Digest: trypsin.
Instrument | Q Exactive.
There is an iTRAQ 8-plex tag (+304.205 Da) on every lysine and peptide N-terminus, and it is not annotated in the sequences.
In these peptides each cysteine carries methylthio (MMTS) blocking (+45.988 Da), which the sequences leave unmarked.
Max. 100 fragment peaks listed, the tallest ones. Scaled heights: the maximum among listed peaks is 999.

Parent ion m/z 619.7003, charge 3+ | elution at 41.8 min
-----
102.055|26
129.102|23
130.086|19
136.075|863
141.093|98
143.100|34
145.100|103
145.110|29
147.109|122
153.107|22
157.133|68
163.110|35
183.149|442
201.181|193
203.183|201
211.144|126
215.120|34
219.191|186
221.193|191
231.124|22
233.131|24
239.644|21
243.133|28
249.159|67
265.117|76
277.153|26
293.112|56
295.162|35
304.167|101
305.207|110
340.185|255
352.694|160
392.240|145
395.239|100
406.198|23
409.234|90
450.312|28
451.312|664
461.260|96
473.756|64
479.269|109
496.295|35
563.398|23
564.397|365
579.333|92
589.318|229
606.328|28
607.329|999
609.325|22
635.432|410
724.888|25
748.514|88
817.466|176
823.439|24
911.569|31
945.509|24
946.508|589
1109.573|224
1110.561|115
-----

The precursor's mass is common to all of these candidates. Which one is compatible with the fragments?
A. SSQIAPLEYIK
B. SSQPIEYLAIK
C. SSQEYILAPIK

The answer is B, SSQPIEYLAIK. Match counts for b and y ions: 5 for A, 11 for B and 5 for C.

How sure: 99%
Marked peaks:
607.329  b3
136.075  immonium Y
451.312  y1
946.508  b6
183.149  int. PI-CO
635.432  y3
564.397  y2
340.185  int. PIE
589.318  b3-H2O
1109.573  b7
817.466  b5
392.240  b1
211.144  int. PI
305.207  cleaved tag
479.269  b2
461.260  b2-H2O
579.333  a3
748.514  y4
265.117  int. EY-CO
249.159  int. YL-CO
293.112  int. EY
911.569  y5
243.133  int. IE
277.153  int. YL
102.055  immonium E